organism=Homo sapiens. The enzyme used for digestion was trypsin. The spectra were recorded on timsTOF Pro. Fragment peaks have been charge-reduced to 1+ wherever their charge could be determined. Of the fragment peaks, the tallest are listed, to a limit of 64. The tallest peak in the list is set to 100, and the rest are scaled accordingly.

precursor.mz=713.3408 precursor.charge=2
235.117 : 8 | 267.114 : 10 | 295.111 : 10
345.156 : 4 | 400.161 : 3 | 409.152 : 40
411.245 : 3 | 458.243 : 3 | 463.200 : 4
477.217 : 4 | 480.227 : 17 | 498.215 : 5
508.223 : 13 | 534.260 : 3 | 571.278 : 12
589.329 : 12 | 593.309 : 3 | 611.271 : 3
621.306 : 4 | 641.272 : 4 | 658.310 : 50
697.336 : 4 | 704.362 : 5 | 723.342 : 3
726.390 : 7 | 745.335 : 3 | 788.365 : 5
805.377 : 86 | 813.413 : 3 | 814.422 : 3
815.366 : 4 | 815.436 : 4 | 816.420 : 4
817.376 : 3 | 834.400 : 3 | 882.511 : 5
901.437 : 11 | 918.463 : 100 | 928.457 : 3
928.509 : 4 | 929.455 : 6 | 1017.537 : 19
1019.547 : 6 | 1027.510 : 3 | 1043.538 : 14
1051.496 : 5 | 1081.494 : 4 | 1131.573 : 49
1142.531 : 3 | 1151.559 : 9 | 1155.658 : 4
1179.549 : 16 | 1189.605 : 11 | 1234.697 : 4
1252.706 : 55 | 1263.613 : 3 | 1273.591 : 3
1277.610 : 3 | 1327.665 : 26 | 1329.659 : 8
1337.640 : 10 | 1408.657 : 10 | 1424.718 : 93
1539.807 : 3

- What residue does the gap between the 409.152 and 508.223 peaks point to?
  The observed gap, 99.071, agrees with the residue mass of valine (V), 99.068.

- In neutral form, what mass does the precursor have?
  Multiplying (m/z − 1.00728) by 2 gives a neutral mass of 1424.667 Da.

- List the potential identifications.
  YMNVLFSC[Carbamidomethyl]HVR (prob. 99%)

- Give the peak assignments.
  y7 918.463
y6 805.377
y5 658.310
y9 1131.573
b3 409.152
y8 1017.537
a4 480.227
b4 508.223
y4 571.278
y7-NH3 901.437
a2 267.114
b2 295.111
b5 621.306
internal-MNV 345.156
y3 411.245
a5 593.309
internal-MNVL 458.243

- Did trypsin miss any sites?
  Zero.

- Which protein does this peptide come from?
  Unconventional myosin-Id (MYO1D, O94832), residues 854 to 864.

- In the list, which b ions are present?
  b2, b3, b4 and b5.